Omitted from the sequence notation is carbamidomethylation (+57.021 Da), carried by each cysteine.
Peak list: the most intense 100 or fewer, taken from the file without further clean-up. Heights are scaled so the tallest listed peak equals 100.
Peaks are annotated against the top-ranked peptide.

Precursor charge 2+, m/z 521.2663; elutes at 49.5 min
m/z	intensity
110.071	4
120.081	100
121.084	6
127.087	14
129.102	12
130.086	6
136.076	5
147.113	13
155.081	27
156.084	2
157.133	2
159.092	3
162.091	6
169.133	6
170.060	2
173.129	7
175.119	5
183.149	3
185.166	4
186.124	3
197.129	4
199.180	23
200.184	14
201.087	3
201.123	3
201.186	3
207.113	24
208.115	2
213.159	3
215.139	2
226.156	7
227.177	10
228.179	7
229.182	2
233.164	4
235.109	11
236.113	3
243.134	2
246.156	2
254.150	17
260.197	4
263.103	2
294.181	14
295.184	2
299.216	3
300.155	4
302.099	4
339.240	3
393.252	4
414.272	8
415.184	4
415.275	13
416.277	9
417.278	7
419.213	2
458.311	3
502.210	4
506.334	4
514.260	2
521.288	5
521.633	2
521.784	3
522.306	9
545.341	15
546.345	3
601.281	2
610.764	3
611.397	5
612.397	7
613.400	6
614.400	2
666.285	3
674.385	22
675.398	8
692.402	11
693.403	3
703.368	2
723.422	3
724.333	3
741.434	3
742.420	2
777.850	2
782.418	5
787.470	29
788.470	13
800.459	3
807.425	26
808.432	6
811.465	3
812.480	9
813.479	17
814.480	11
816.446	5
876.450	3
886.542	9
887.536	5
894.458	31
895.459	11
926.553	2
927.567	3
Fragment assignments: imm(F) (120.08); imm(F) M+1 (121.08); y_1-H2O+ (129.10); y_1-NH3+ (130.09); y_1+ (147.11); a_2+ (207.11); a_2+ M+1 (208.12); b_2+ (235.11); b_2+ M+1 (236.11); y_2+ (294.18); y_2+ M+1 (295.18); int(GEL) (300.16); int(DGE) (302.10); y_3+ (393.25); int(DGEL) (415.18); y_4+ (506.33); y_6-H2O+ (674.39); y_6+ (692.40); y_6+ M+1 (693.40); y_7+ (807.43); y_7+ M+1 (808.43); y_8-H2O+ (876.45); y_8+ (894.46); y_8+ M+1 (895.46)
Putative peptide: FSDGELVFK
Confidence: 99%
Formula: C49H72N10O15
Theoretical neutral mass: 1040.5179 Da
Explained intensity: 41%
Cleavages seen: 7 of 8
Protein match: Sarcalumenin (Srl, Q7TQ48)
Organism: Mus musculus
Neutral mass: 1040.518 Da
Cleavage: one end was not made by the enzyme
Residues whose order the peaks leave open: G4-E5

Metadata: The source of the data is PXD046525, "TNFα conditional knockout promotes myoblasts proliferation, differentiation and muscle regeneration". The origin of the sample is Mus musculus. Digestion: trypsin. Spectra were recorded on Orbitrap Exploris 480 using HCD fragmentation.